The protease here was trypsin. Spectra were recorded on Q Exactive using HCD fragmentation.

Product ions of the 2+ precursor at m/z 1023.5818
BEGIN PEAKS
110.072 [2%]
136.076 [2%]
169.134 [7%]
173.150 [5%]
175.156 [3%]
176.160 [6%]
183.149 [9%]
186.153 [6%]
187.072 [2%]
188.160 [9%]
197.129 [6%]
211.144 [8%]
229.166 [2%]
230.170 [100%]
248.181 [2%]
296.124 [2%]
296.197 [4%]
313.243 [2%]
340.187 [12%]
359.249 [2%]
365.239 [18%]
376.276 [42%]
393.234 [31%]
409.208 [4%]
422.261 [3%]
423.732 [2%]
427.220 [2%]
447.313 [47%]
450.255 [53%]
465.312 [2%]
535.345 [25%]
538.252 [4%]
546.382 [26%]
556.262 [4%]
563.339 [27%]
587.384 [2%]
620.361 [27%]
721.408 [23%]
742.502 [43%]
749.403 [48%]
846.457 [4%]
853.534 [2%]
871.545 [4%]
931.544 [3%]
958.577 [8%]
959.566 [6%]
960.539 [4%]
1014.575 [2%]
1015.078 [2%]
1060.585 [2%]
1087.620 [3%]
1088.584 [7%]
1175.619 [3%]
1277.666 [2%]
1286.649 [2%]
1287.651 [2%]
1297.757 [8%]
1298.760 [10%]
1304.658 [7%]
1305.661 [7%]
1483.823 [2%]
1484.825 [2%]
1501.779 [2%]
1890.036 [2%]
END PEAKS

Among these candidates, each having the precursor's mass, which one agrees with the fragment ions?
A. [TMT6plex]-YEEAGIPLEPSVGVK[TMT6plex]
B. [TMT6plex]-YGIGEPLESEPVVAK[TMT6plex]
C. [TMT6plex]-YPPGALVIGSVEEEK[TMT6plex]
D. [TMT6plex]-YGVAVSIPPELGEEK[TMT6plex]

B. Counting the matched b and y ions gives 2 for A, 18 for B, 2 for C and 4 for D.

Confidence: very strong, 99%
Marked peaks: 230.170 [cleaved tag], 450.255 [b_2], 749.403 [b_5], 447.313 [y_2], 742.502 [y_5], 376.276 [y_1], 393.234 [b_1], 563.339 [b_3], 620.361 [b_4], 546.382 [y_3], 535.345 [a_3], 721.408 [a_5], 365.239 [a_1], 340.187 [internal EPL], 1298.760 [y_10 iso1], 183.149 [internal PL-CO], 958.577 [y_7], 1297.757 [y_10], 211.144 [internal PL], 1304.658 [b_10], 1305.661 [b_10 iso1], 169.134 [internal PV-CO], 1088.584 [b_8], 197.129 [internal PV], 846.457 [b_6], 556.262 [internal PLESE], 296.197 [internal PVV], 871.545 [y_6], 422.261 [a_2], 1087.620 [y_8], 1175.619 [b_9], 1484.825 [y_12 iso1], 1015.078 [precursor-H2O^2+ iso1], 427.220 [internal PLES], 1483.823 [y_12], 853.534 [y_6-H2O], 136.076 [immonium Y], 1287.651 [b_10-H2O iso1], 1014.575 [precursor-H2O^2+], 1060.585 [a_8], 1286.649 [b_10-H2O], 359.249 [y_1-NH3], 187.072 [internal GE]